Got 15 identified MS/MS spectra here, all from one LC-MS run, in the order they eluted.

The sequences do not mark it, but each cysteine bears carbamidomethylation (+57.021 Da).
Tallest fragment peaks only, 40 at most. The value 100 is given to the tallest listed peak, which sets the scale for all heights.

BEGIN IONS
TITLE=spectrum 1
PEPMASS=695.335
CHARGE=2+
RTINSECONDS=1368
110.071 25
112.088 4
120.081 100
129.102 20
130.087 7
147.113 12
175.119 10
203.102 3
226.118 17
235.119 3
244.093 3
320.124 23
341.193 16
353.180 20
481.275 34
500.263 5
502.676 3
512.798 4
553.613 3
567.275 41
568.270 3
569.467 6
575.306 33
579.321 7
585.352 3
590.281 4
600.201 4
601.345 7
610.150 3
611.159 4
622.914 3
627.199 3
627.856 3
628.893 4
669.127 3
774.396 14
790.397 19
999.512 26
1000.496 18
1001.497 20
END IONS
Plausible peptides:
- DGFAPQAQPHHGK [confident, 99%]
Modified residues: none
Monoisotopic mass: 1388.6585 Da
Explained intensity: 56%
Bonds covered: 6 of 12
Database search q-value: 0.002
Labelled peaks: Imm-H (110.07); Imm-F (120.08); y(1)-H2O+ (129.10); y(1)-NH3+ (130.09); y(1)+ (147.11); int PQ (226.12); int PH (235.12); b(3)+ (320.12); y(3)+ (341.19); y(9)++ (500.26); y(5)+ (575.31); y(7)+ (774.40); y(9)+ (999.51)

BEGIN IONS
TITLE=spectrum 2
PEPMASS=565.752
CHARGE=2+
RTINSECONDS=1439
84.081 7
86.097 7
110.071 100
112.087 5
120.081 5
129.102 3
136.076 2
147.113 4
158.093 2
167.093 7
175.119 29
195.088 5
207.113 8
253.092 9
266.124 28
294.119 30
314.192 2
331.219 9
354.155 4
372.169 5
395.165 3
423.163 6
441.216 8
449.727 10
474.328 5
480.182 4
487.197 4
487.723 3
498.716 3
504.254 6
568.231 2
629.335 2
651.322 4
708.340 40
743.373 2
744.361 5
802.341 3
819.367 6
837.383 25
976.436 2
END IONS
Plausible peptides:
- [Acetyl]-GGHEGFSNQR [confident, 99%]
Modified residues: acetylation on the N-terminus
Monoisotopic mass: 1129.4901 Da
Explained intensity: 75%
Bonds covered: 6 of 9
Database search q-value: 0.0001
Labelled peaks: Imm-H (110.07); Imm-R-NH3 (112.09); Imm-F (120.08); y(1)-NH3+ (158.09); int GH-CO (167.09); y(1)+ (175.12); int GH (195.09); a(3)+ (266.12); b(3)+ (294.12); a(4)+ (395.17); b(4)+ (423.16); b(5)+ (480.18); y(8)++ (487.72); y(4)+ (504.25); y(5)+ (651.32); y(6)+ (708.34); y(7)-H2O+ (819.37); y(7)+ (837.38)

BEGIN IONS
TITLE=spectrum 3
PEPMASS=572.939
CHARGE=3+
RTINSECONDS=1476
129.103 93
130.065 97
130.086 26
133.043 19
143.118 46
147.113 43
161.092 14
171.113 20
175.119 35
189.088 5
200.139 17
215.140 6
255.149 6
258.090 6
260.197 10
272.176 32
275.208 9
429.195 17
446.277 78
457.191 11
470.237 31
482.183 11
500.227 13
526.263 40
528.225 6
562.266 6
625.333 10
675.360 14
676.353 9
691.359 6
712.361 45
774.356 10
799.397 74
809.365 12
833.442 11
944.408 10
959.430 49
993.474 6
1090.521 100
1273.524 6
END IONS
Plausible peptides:
- VASTMHPCSAAEEAKK [confident, 99%]
Modified residues: only the fixed ones
Monoisotopic mass: 1715.7971 Da
Explained intensity: 39%
Bonds covered: 8 of 15
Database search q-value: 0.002
Labelled peaks: y(1)-H2O+ (129.10); y(1)-NH3+ (130.09); Imm-C(cam) (133.04); a(2)+ (143.12); y(1)+ (147.11); b(2)+ (171.11); y(2)+ (275.21); int HPCS (482.18); y(6)+ (675.36); y(15)++ (809.37); y(8)+ (833.44); y(9)+ (993.47); y(10)+ (1090.52)

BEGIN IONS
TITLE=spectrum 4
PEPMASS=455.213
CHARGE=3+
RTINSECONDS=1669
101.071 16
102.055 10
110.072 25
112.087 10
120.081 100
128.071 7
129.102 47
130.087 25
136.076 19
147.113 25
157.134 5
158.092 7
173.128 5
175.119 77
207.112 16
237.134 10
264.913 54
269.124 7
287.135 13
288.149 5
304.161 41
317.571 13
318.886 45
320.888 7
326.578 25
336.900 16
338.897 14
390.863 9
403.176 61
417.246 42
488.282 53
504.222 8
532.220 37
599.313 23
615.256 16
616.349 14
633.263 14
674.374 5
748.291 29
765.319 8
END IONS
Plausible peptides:
- RMDETDQAIER [confident, 99%]
Modified residues: none
Monoisotopic mass: 1362.6198 Da
Explained intensity: 49%
Bonds covered: 9 of 10
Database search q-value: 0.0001
Labelled peaks: Imm-Q (101.07); Imm-E (102.06); Imm-R-NH3 (112.09); y(1)-NH3+ (158.09); y(1)+ (175.12); y(2)-NH3+ (287.14); b(2)+ (288.15); y(2)+ (304.16); b(3)+ (403.18); y(3)+ (417.25); y(4)+ (488.28); a(4)+ (504.22); b(4)+ (532.22); y(5)-NH3+ (599.31); b(5)-H2O+ (615.26); y(5)+ (616.35); b(5)+ (633.26); b(6)+ (748.29)

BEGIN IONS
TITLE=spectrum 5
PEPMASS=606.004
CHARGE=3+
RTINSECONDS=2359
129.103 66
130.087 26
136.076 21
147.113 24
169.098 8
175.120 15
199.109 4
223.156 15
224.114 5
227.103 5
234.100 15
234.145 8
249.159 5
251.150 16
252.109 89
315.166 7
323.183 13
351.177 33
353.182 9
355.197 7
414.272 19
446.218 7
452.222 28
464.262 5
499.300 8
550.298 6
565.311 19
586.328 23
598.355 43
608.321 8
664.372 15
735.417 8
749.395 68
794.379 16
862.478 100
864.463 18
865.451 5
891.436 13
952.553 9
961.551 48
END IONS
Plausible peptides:
- NSLHIVAEPEKPSPAVK [confident, 99%]
Modified residues: none
Monoisotopic mass: 1814.9890 Da
Explained intensity: 35%
Bonds covered: 9 of 16
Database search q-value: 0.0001
Labelled peaks: y(1)-H2O+ (129.10); y(1)-NH3+ (130.09); y(1)+ (147.11); b(3)+ (315.17); int PSPA (353.18); int PEK (355.20); y(4)+ (414.27); b(4)+ (452.22); b(5)+ (565.31); y(6)+ (598.36); b(6)+ (664.37); b(7)+ (735.42); b(8)+ (864.46); y(9)+ (952.55)
Probably mixed in: GGHVIYSGPLGR (2+), giving y(1)+ (175.12); b(3)+ (252.11); b(4)+ (351.18); b(5)+ (464.26); y(5)+ (499.30); y(6)+ (586.33); y(7)+ (749.40); y(8)+ (862.48); y(9)+ (961.55)

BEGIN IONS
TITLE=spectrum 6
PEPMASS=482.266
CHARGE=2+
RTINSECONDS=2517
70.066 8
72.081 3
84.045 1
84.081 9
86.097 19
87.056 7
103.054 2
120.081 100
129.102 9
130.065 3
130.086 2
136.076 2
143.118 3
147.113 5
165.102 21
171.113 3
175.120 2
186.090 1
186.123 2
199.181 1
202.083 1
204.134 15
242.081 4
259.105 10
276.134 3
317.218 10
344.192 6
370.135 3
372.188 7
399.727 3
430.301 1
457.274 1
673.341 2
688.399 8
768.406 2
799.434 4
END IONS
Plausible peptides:
- FQGSNILGK [confident, 99%]
Modified residues: none
Monoisotopic mass: 962.5185 Da
Explained intensity: 79%
Bonds covered: 5 of 8
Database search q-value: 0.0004
Labelled peaks: Imm-Q-NH3 (84.05); Imm-K-NH3 (84.08); Imm-L/I (86.10); Imm-N (87.06); Imm-F (120.08); y(1)-H2O+ (129.10); y(1)-NH3+ (130.09); int LG-CO (143.12); y(1)+ (147.11); int LG (171.11); y(2)-H2O+ (186.12); int SN (202.08); y(2)+ (204.13); b(2)-NH3+ (259.11); b(2)+ (276.13); y(3)+ (317.22); int GSNI (372.19); y(8)-H2O++ (399.73); y(4)+ (430.30); y(7)+ (688.40); y(8)-NH3+ (799.43)

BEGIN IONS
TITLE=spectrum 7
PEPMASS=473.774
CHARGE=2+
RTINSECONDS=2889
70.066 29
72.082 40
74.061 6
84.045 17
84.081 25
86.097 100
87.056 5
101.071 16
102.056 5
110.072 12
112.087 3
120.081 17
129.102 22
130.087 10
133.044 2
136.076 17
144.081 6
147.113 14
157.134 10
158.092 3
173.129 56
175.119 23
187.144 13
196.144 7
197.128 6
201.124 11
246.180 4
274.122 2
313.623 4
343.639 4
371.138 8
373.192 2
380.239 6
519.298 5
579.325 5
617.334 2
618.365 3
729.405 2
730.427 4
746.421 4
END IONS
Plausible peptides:
- SLQVCLVK [confident, 99%]
Modified residues: only the fixed ones
Monoisotopic mass: 945.5317 Da
Explained intensity: 63%
Bonds covered: 5 of 7
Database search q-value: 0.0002
Labelled peaks: Imm-V (72.08); Imm-Q-NH3 (84.05); Imm-K-NH3 (84.08); Imm-L/I (86.10); Imm-Q (101.07); y(1)-H2O+ (129.10); y(1)-NH3+ (130.09); Imm-C(cam) (133.04); y(1)+ (147.11); a(2)+ (173.13); b(2)+ (201.12); y(2)+ (246.18); int CL (274.12); int VCL (373.19); y(4)+ (519.30); y(5)+ (618.37); y(6)-NH3+ (729.41); y(6)+ (746.42)

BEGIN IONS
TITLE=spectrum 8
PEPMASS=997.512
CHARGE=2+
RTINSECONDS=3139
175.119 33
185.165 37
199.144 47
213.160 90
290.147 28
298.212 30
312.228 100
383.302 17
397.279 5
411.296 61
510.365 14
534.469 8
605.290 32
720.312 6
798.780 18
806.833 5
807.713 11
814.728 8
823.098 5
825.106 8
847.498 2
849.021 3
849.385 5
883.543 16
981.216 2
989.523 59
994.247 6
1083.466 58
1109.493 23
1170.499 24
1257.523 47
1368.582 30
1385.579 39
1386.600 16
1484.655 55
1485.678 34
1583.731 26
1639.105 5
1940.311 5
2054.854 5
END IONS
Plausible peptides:
- LVVVVVQSSPHEDISDDR [confident, 99%]
Modified residues: none
Monoisotopic mass: 1993.0116 Da
Explained intensity: 76%
Bonds covered: 12 of 17
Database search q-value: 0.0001
Labelled peaks: y(1)+ (175.12); a(2)+ (185.17); int VV (199.14); b(2)+ (213.16); y(2)+ (290.15); int VVV (298.21); b(3)+ (312.23); a(4)+ (383.30); int VVVV (397.28); b(4)+ (411.30); b(5)+ (510.37); y(5)+ (605.29); y(6)+ (720.31); y(9)+ (1083.47); y(10)+ (1170.50); y(11)+ (1257.52); y(12)-NH3+ (1368.58); y(12)+ (1385.58); y(13)+ (1484.66); y(14)+ (1583.73)

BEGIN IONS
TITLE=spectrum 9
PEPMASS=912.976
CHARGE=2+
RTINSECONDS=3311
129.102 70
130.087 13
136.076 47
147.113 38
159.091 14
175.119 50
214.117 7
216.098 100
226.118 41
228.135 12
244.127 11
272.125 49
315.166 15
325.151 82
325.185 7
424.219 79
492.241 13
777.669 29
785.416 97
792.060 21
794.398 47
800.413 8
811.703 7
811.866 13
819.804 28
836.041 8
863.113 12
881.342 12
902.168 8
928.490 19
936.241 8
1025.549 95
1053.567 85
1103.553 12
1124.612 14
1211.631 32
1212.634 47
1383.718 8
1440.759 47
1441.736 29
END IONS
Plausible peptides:
- DGVLGTASAPIHTISTER [probable, 90%]
Modified residues: none
Monoisotopic mass: 1823.9377 Da
Explained intensity: 33%
Bonds covered: 8 of 17
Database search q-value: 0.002
Labelled peaks: y(1)+ (175.12); a(3)+ (244.13); b(3)+ (272.13); b(5)-H2O+ (424.22); y(4)+ (492.24); y(9)+ (1053.57); y(10)+ (1124.61); y(11)+ (1211.63); y(11)+ M+1 (1212.63); y(13)+ (1383.72); y(14)+ (1440.76)

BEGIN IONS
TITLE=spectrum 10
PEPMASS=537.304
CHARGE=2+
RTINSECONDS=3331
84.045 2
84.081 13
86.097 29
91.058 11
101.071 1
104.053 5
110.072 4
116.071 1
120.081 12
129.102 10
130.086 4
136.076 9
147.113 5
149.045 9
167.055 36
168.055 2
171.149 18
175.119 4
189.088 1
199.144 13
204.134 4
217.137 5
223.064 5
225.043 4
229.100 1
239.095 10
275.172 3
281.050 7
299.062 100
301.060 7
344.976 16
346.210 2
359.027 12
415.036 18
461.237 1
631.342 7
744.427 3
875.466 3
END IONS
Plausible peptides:
- VVMLGLDAAGK [confident, 99%]
Modified residues: none
Monoisotopic mass: 1072.5951 Da
Explained intensity: 30%
Bonds covered: 8 of 10
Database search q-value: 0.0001
Labelled peaks: Imm-K-NH3 (84.08); Imm-L/I (86.10); Imm-M (104.05); y(1)-H2O+ (129.10); y(1)-NH3+ (130.09); y(1)+ (147.11); a(2)+ (171.15); b(2)+ (199.14); y(2)+ (204.13); y(3)+ (275.17); y(4)+ (346.21); y(5)+ (461.24); y(7)+ (631.34); y(8)+ (744.43); y(9)+ (875.47)

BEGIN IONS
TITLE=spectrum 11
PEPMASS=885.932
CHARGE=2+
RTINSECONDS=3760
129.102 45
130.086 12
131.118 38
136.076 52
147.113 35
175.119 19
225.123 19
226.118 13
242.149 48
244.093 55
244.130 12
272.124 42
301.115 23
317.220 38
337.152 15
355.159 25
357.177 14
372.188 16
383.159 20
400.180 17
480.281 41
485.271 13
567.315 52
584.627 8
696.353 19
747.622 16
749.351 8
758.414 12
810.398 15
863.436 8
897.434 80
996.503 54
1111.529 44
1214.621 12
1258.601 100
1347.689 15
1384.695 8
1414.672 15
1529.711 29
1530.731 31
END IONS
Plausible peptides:
- IQDGVFDVSNESYGIK [confident, 99%]
Modified residues: none
Monoisotopic mass: 1769.8472 Da
Explained intensity: 75%
Bonds covered: 12 of 15
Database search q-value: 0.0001
Labelled peaks: y(1)-H2O+ (129.10); y(1)-NH3+ (130.09); Imm-Y (136.08); y(1)+ (147.11); b(2)-NH3+ (225.12); b(2)+ (242.15); int QD (244.09); int DGV (272.12); int QDG (301.12); y(3)+ (317.22); b(3)+ (357.18); int QDGV (400.18); y(4)+ (480.28); y(5)+ (567.32); y(6)+ (696.35); y(7)+ (810.40); y(8)+ (897.43); y(9)+ (996.50); y(10)+ (1111.53); y(11)+ (1258.60); y(13)+ (1414.67); y(14)+ (1529.71)

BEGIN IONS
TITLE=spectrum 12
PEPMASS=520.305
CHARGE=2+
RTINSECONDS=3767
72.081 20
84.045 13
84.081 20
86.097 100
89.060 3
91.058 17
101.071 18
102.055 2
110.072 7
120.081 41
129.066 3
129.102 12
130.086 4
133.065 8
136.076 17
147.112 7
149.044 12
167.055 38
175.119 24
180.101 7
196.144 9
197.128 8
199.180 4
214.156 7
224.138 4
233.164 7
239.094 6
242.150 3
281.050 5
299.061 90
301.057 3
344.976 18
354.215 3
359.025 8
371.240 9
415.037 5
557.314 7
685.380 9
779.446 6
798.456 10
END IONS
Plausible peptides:
- QLIQWPVR [confident, 99%]
Modified residues: none
Monoisotopic mass: 1038.5974 Da
Explained intensity: 38%
Bonds covered: 5 of 7
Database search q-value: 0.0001
Labelled peaks: Imm-V (72.08); Imm-Q-NH3 (84.05); Imm-L/I (86.10); a(1)+ (101.07); y(1)+ (175.12); a(2)+ (214.16); b(2)-H2O+ (224.14); b(2)+ (242.15); y(3)-NH3+ (354.22); y(3)+ (371.24); y(4)+ (557.31); y(5)+ (685.38); y(6)+ (798.46)

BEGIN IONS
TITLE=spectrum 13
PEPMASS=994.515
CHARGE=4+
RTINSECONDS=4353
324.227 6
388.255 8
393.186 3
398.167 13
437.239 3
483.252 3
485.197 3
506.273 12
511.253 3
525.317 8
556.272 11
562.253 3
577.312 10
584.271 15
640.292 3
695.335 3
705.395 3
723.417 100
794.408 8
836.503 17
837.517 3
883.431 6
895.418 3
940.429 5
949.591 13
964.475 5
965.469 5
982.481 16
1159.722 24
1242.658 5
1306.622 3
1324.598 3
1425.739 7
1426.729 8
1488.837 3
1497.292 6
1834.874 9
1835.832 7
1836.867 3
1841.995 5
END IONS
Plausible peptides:
- TSPLPESNGVPEGNIESNVVISHEEEAPILIPTHGIAK [probable, 90%]
Modified residues: none
Monoisotopic mass: 3974.0273 Da
Explained intensity: 76%
Bonds covered: 10 of 37
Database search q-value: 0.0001
Labelled peaks: int PIL (324.23); y(4)+ (388.26); int PEGN (398.17); int PLPE (437.24); int PTHGI (506.27); int PEGNI (511.25); y(5)+ (525.32); int PTHGIA (577.31); int PESNGV (584.27); int PEGNIE (640.29); y(7)-H2O+ (705.40); y(7)+ (723.42); y(8)+ (836.50); b(9)+ (883.43); y(9)+ (949.59); b(10)-H2O+ (964.48); b(10)-NH3+ (965.47); b(10)+ (982.48); y(11)+ (1159.72); y(14)+ (1488.84); y(28)++ (1497.29); y(17)+ (1842.00)

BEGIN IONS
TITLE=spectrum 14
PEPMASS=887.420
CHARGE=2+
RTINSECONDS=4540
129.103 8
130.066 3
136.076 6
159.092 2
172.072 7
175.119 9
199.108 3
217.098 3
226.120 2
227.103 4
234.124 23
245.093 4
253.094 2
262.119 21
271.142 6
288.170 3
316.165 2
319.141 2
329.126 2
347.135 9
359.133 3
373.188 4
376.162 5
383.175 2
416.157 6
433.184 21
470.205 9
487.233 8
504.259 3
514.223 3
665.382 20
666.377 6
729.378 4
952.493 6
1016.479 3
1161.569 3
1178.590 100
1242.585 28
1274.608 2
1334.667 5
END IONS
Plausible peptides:
- NFNGVPETADM[Oxidation]FFLR [confident, 99%]
Modified residues: oxidation on M11
Monoisotopic mass: 1772.8192 Da
Explained intensity: 71%
Bonds covered: 6 of 14
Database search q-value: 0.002
Labelled peaks: y(1)+ (175.12); a(2)+ (234.12); b(2)-NH3+ (245.09); b(2)+ (262.12); int NGV (271.14); int FNG (319.14); b(3)-NH3+ (359.13); b(3)+ (376.16); b(4)-NH3+ (416.16); b(4)+ (433.18); y(5)-CH4SO+ (665.38); y(5)+ (729.38); y(8)-CH4SO+ (952.49); y(10)-CH4SO+ (1178.59); y(10)+ (1242.59)

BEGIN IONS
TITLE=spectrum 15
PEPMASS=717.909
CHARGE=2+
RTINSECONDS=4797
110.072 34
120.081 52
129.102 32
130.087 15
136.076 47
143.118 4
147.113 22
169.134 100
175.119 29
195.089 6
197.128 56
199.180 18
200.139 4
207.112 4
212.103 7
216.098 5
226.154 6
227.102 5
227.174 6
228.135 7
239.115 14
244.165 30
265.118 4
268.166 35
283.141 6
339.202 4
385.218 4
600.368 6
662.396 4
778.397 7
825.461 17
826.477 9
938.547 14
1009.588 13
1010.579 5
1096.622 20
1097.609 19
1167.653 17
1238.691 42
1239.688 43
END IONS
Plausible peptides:
- PVAASAIYFLNLR [confident, 99%]
Modified residues: none
Monoisotopic mass: 1433.8031 Da
Explained intensity: 66%
Bonds covered: 8 of 12
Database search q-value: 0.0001
Labelled peaks: Imm-F (120.08); Imm-Y (136.08); a(2)+ (169.13); y(1)+ (175.12); b(2)+ (197.13); int LN-CO (200.14); int LN (228.14); b(3)+ (268.17); b(4)+ (339.20); y(3)-NH3+ (385.22); y(5)+ (662.40); y(6)+ (825.46); y(7)+ (938.55); y(8)+ (1009.59); y(9)+ (1096.62); y(10)+ (1167.65); y(11)+ (1238.69); y(11)+ M+1 (1239.69)

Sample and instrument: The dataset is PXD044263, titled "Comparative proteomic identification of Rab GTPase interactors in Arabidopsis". This sample is of Arabidopsis thaliana origin. The sample: strain: Col-0; material: roots; treatment: naphthyl acetic acid; dose: 5 µM; time: 3 days after treatment (17 days growth); medium: 0.3x Murashige and Skoog, 1% sucrose, liquid; extract: anti-GFP co-immunoprecipitation of crosslinked microsomes. The peptides result from digestion with trypsin. The experiment used Q Exactive as its mass spectrometer.